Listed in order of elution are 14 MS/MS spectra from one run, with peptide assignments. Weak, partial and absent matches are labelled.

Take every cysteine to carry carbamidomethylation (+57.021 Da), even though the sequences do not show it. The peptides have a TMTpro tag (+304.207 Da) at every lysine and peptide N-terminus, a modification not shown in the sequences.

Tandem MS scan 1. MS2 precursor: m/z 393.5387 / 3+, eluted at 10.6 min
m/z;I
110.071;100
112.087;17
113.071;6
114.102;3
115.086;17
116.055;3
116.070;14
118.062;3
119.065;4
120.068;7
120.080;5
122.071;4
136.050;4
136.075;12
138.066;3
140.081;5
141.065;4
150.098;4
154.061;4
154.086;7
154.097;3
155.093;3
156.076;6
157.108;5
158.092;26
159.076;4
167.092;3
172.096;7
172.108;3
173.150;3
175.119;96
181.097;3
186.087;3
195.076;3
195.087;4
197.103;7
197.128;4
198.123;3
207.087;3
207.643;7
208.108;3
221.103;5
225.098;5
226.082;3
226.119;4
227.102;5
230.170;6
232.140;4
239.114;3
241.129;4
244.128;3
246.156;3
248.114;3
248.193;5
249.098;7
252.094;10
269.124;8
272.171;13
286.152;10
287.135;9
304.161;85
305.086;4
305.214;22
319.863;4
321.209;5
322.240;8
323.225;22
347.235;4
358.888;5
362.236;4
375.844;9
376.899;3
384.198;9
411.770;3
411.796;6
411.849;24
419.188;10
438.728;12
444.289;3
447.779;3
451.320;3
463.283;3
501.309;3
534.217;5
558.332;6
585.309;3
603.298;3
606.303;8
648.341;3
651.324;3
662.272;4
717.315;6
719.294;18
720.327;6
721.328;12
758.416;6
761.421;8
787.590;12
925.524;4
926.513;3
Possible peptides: not identified

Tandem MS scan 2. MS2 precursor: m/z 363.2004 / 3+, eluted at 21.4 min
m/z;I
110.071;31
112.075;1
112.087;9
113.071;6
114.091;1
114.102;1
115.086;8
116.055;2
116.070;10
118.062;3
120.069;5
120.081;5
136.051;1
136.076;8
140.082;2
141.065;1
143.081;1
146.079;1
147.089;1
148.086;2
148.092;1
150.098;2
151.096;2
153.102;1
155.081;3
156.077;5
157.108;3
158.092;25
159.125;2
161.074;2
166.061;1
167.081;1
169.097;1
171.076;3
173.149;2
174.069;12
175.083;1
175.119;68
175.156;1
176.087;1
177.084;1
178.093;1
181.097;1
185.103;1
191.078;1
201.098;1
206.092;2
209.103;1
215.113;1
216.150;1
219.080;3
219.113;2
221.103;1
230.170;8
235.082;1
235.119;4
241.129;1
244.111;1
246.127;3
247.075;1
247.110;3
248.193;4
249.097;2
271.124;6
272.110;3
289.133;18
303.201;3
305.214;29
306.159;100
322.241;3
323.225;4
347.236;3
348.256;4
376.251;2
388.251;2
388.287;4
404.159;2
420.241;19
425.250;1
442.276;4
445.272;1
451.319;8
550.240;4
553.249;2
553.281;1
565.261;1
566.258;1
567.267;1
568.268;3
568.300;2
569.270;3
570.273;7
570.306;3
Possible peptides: none found

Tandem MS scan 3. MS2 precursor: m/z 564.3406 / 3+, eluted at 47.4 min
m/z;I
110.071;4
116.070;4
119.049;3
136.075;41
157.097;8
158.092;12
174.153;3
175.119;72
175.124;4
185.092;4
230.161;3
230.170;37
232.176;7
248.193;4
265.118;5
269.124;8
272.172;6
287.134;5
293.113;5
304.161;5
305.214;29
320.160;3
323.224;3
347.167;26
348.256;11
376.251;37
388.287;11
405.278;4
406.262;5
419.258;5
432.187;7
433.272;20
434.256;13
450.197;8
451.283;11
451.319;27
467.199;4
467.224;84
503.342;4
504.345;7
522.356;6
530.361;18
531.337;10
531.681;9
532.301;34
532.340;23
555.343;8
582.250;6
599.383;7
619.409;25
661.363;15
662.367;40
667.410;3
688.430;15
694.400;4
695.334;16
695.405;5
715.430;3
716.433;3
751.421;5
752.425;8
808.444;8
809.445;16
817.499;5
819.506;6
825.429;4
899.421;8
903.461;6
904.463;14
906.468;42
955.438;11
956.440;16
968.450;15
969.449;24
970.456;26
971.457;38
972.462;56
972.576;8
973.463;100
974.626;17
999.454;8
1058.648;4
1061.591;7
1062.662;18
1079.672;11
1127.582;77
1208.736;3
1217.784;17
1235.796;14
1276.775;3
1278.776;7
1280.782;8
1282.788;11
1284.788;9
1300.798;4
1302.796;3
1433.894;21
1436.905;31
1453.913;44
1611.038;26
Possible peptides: no reliable match

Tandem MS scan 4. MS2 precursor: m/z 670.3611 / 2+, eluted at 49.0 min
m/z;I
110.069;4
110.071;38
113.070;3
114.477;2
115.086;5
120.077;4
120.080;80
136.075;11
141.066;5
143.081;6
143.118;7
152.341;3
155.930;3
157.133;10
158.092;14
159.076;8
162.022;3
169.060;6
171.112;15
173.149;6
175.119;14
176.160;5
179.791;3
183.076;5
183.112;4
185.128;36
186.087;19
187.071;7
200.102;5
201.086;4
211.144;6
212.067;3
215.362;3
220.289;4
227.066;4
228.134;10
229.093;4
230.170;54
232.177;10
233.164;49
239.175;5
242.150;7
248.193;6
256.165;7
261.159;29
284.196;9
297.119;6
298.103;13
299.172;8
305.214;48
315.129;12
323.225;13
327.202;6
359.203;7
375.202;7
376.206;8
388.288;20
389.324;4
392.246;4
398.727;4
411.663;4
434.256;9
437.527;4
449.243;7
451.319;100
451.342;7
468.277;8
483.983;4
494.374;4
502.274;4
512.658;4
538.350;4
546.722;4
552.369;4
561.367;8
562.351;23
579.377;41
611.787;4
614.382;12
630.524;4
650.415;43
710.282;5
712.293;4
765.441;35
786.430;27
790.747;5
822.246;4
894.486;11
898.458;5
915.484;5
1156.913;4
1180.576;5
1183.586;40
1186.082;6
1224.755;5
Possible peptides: unidentified

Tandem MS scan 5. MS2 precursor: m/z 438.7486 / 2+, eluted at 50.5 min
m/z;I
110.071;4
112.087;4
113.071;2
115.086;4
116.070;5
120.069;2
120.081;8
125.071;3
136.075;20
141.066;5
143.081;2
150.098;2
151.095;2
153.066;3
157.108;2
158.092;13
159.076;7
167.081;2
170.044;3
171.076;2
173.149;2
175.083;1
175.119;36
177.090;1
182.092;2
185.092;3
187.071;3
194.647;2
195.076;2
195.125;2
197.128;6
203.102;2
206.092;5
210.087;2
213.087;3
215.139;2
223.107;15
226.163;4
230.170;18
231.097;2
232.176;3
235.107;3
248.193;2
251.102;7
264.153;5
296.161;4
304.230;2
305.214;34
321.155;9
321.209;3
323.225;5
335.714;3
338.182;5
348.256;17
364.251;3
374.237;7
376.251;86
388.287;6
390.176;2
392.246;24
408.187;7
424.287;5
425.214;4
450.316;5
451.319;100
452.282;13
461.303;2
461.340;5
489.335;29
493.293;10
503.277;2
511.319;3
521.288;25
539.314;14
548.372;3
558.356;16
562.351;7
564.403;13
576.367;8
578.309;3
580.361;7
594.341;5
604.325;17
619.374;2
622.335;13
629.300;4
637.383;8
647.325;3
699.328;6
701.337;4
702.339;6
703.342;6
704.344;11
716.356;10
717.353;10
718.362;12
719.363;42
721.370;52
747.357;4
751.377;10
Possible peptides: not identified

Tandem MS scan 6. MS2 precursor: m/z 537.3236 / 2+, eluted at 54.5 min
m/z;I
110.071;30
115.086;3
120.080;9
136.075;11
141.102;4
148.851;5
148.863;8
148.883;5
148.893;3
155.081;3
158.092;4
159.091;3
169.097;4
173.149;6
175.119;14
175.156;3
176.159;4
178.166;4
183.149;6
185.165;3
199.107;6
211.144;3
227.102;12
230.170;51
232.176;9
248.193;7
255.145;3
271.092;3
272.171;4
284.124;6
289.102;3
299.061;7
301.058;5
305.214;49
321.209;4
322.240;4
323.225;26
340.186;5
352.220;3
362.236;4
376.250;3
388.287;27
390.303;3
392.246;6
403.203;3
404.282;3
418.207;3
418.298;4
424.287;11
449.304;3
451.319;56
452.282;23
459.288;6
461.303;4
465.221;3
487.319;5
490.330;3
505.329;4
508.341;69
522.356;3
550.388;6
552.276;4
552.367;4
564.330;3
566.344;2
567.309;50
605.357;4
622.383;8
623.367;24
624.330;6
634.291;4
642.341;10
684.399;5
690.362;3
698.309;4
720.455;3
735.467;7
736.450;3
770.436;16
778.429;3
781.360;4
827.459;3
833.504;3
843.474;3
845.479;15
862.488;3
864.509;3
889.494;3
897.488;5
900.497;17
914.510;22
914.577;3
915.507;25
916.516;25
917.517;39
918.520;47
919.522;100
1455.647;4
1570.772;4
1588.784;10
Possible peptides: no reliable match

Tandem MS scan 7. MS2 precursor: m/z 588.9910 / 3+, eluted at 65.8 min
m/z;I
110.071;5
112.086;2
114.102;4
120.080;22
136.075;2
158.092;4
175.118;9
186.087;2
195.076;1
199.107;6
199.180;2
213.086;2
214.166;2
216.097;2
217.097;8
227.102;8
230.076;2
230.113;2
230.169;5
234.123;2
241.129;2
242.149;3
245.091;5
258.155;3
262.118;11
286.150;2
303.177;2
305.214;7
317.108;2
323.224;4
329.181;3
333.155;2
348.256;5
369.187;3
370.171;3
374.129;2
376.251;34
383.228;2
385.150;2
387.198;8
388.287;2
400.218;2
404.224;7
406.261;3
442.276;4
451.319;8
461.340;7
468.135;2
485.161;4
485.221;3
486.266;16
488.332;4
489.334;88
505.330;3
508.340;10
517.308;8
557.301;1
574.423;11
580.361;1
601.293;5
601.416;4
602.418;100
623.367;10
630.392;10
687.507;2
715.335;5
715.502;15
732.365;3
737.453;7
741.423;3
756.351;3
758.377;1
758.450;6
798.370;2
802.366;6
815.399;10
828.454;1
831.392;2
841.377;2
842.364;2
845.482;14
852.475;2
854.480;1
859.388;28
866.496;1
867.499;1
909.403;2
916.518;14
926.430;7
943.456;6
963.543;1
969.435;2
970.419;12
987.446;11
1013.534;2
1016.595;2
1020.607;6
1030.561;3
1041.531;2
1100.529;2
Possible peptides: unidentified

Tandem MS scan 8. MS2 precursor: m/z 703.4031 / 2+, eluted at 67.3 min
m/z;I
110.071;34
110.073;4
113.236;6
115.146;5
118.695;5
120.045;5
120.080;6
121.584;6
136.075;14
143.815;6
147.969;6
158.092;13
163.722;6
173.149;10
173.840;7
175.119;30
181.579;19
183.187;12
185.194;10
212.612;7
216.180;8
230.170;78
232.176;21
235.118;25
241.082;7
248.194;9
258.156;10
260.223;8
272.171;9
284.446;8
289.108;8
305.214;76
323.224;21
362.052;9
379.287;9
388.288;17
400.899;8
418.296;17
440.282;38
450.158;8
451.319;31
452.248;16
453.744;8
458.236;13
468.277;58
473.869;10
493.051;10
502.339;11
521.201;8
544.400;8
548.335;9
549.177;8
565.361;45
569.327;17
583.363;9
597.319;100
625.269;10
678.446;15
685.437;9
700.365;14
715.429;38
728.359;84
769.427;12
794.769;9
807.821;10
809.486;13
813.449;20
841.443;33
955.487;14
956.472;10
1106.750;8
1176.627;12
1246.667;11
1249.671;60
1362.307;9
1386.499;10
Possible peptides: unknown

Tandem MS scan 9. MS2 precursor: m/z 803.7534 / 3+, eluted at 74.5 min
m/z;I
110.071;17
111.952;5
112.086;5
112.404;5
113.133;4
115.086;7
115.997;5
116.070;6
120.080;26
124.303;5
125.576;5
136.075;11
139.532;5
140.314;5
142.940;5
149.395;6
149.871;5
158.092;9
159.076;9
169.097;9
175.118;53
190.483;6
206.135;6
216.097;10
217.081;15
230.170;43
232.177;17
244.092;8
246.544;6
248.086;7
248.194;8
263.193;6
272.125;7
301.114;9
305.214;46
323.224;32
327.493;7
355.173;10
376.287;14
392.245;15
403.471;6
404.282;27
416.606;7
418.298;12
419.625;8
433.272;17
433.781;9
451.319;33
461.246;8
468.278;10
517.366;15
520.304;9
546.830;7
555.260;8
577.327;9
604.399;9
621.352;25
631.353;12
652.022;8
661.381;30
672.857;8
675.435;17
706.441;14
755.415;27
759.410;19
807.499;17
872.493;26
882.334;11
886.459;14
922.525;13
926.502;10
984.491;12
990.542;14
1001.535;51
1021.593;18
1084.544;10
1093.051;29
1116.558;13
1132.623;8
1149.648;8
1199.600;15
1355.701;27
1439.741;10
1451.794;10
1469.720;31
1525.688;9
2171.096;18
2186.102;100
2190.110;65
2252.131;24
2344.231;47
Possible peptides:
- VLSAAEDRM[Oxidation]DELGAGIAQSR (fairly high)
Error: +3.9 ppm
Annotation: 175.118: y_1 | 1001.535: y_10 | 305.214: tag ion | 1355.701: y_13-CH4SO | 404.282: b_1 | 872.493: y_9 | 759.410: y_8 | 675.435: b_4 | 1199.600: y_12-CH4SO | 517.366: b_2 | 376.287: a_1 | 990.542: b_7 | 1116.558: y_11 | 631.353: y_6 | 158.092: y_1-NH3 | 604.399: b_3 | 461.246: y_4 | 272.125: int. AAE | 112.086: R-NH3 immonium

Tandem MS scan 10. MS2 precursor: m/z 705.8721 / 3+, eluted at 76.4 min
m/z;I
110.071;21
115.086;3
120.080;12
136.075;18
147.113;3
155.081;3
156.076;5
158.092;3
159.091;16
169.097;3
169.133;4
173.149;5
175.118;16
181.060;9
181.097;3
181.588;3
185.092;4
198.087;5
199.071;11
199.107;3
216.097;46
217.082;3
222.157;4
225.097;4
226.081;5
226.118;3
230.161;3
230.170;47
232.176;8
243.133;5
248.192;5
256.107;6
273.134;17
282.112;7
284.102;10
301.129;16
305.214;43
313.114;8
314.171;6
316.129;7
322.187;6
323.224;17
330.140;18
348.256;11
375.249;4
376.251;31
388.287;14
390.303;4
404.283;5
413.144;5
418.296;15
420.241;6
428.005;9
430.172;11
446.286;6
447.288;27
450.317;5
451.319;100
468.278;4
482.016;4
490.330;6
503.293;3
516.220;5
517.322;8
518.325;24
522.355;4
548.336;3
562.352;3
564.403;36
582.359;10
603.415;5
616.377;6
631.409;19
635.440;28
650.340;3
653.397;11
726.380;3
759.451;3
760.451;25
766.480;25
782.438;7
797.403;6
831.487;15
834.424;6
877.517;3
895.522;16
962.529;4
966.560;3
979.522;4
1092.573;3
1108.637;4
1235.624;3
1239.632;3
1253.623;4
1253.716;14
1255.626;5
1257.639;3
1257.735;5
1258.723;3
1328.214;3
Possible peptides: unassigned

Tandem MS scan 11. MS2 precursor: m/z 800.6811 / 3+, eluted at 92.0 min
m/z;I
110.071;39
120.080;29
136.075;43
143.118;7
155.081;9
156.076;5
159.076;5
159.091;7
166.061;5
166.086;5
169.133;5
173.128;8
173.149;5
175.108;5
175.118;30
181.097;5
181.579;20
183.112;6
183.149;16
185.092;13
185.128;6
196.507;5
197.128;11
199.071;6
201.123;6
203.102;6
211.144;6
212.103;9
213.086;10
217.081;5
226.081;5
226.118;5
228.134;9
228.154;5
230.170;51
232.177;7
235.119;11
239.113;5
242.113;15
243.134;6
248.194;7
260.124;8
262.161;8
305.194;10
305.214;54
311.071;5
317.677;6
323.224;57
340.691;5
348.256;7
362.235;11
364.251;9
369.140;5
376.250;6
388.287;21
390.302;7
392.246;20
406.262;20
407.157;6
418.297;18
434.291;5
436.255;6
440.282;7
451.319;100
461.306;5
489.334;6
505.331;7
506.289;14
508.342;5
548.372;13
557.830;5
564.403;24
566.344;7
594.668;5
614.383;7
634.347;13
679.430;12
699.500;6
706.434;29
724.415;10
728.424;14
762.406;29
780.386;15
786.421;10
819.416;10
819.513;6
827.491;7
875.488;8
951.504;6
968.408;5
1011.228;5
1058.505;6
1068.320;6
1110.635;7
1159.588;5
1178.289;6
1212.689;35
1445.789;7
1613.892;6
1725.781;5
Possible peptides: unassigned

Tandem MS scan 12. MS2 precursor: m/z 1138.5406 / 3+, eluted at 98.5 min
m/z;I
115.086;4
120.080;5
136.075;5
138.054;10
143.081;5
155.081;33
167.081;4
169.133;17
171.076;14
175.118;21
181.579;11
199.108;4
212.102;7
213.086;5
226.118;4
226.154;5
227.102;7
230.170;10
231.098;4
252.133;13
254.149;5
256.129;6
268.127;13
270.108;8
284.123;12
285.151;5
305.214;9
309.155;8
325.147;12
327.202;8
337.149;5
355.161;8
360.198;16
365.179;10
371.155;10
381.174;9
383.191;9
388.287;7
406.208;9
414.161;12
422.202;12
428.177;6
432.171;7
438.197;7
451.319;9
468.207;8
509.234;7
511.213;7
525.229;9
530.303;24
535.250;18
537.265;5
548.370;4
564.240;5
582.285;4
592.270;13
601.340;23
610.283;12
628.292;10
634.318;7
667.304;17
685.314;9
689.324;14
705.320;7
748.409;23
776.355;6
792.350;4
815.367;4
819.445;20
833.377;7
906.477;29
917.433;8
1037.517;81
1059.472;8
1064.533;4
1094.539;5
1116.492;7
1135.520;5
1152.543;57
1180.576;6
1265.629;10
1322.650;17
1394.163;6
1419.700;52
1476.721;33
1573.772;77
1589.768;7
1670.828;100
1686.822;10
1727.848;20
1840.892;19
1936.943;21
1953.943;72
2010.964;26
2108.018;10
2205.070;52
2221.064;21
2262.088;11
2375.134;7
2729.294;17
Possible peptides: unknown

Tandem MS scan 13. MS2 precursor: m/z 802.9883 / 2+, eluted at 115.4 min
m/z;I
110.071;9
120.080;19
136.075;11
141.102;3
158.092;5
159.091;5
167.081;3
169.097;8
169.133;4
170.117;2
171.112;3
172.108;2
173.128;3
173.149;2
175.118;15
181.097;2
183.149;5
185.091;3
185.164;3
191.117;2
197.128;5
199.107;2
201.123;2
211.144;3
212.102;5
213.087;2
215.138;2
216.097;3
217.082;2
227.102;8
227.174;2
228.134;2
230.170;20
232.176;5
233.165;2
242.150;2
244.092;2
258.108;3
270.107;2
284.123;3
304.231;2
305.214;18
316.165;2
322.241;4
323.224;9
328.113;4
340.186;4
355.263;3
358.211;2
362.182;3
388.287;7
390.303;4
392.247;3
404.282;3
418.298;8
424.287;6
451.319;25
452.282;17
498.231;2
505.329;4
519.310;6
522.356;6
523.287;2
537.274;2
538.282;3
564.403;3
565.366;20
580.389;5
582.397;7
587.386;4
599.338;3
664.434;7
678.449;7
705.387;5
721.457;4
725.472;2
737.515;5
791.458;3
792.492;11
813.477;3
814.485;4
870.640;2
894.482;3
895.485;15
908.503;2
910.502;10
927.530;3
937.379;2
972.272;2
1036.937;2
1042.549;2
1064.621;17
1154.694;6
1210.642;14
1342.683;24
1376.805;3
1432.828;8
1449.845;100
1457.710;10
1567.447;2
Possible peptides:
- FLINPELIVSR (medium)
Annotation: 565.366: b_2 | 120.080: F immonium | 305.214: tag ion | 452.282: b_1 | 175.118: y_1 | 792.492: b_4 | 910.502: y_8-NH3 | 678.449: b_3 | 424.287: a_1 | 158.092: y_1-NH3 | 587.386: y_5 | 813.477: y_7 | 927.530: y_8

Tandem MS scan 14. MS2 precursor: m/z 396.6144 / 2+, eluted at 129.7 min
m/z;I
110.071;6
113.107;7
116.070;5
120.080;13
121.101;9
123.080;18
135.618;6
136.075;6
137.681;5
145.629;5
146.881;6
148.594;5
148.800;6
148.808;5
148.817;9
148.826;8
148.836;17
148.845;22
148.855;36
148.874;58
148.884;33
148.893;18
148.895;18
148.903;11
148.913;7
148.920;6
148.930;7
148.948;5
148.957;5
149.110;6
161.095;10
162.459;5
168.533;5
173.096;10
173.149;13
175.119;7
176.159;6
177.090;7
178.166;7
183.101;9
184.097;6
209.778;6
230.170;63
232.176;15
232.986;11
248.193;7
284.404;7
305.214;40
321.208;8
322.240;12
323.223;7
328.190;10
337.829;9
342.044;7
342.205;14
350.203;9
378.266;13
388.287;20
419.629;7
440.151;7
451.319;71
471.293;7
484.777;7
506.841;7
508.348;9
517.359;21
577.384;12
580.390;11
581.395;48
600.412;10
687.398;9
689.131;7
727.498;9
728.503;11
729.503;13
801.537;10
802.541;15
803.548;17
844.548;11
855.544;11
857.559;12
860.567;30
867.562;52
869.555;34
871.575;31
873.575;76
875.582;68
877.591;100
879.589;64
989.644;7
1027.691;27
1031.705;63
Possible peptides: not identified

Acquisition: Organism(s): Mus musculus. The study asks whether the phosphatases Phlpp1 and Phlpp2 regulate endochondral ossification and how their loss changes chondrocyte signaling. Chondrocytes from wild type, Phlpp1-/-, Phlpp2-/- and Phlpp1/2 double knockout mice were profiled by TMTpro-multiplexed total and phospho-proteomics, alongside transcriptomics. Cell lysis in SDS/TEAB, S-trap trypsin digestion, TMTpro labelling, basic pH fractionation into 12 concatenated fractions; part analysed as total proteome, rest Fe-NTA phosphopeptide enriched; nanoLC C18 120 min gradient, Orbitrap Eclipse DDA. Sample conditions: material: chondrocytes; extract: total protein (unenriched); fraction: 09. The digesting enzyme was trypsin.